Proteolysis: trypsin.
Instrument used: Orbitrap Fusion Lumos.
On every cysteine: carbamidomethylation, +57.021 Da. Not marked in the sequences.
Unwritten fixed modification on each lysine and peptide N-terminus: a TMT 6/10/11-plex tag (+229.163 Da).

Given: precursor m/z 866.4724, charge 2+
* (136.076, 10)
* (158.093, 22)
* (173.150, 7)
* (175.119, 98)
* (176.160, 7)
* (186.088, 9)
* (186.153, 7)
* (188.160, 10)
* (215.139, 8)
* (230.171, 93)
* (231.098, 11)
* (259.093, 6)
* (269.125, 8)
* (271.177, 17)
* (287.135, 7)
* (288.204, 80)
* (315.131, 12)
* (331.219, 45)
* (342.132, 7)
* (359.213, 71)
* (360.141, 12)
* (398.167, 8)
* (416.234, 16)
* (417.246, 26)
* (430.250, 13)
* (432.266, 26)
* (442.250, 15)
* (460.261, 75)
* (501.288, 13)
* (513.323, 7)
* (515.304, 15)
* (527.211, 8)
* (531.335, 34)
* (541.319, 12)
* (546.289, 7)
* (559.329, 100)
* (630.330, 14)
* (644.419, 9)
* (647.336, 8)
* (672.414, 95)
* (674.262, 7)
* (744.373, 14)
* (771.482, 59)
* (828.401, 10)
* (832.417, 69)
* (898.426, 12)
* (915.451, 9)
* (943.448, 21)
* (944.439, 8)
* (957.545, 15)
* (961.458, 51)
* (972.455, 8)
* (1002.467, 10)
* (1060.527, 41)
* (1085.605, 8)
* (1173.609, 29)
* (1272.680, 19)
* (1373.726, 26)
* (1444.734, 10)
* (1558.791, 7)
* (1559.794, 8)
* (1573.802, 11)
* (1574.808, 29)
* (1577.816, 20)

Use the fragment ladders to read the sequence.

Precursor (2+) at m/z 866.4724: neutral mass 1730.930 Da.

y series, read from the C-terminus, beginning at water plus a proton (19.018):
y1 175.119: +156.101 = R
y2 288.204: +113.085 = L/I
y3 417.246: +129.042 = E
y4 546.289: +129.043 = E
y5 647.336: +101.047 = T
y7 832.417: +185.081 = a gap (could be A + N, or G + Q, in either order)
y8 961.458: +129.041 = E
y9 1060.527: +99.069 = V
y10 1173.609: +113.082 = L/I
y11 1272.680: +99.071 = V
y12 1373.726: +101.046 = T
Delta mass, final y ion to intact peptide (MH+): 358.21 = E with the terminal +229.16

b fragments, read from the N-terminus, starting with one proton (1.007):
b1 359.213: +358.206 = E with the terminal +229.16
b2 460.261: +101.048 = T
b3 559.329: +99.068 = V
b4 672.414: +113.085 = L/I
b5 771.482: +99.068 = V
b(n) 957.545: +186.063 = a gap (could be W, or A + D, or E + G, in either order)
b(n) 1085.605: +128.060 = Q
b(n) 1444.734: +359.129 = residues not identified by this step
Remaining mass between the last b ion and MH+ - H2O: 269.19 = a gap (could be L/I + R, in either order)

Joining the ladders at b 957.545 and y 832.417: 57.02 = G

The peptide in the match is ETVIVEGQTEEIR, at 1730.925 Da by calculation. Telling L from I takes more than these masses.

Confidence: confident
Interpreted peaks: 158.093 [y1-NH3], 175.119 [y1], 186.088 [int. GQ], 230.171 [cleaved tag], 231.098 [int. TE], 259.093 [int. EE], 269.125 [int. GQT-H2O], 271.177 [y2-NH3], 287.135 [int. GQT], 288.204 [y2], 315.131 [int. EGQ], 331.219 [a1], 342.132 [int. TEE-H2O], 359.213 [b1], 360.141 [int. TEE], 417.246 [y3], 432.266 [a2], 442.250 [b2-H2O], 460.261 [b2], 531.335 [a3], 541.319 [b3-H2O], 546.289 [y4], 559.329 [b3], 644.419 [a4], 647.336 [y5], 672.414 [b4], 771.482 [b5], 832.417 [y7], 943.448 [y8-H2O], 944.439 [y8-NH3], 957.545 [b7], 961.458 [y8], 1060.527 [y9], 1085.605 [b8], 1173.609 [y10], 1272.680 [y11], 1373.726 [y12], 1444.734 [b11]
Another precursor seems to contribute: AEAENNSGVESSGYGSPGPTWDR [z=3] - 430.250 [b2], 501.288 [b3], 630.330 [b4], 744.373 [b5], 828.401 [y7], 972.455 [y9], 1002.467 [b8]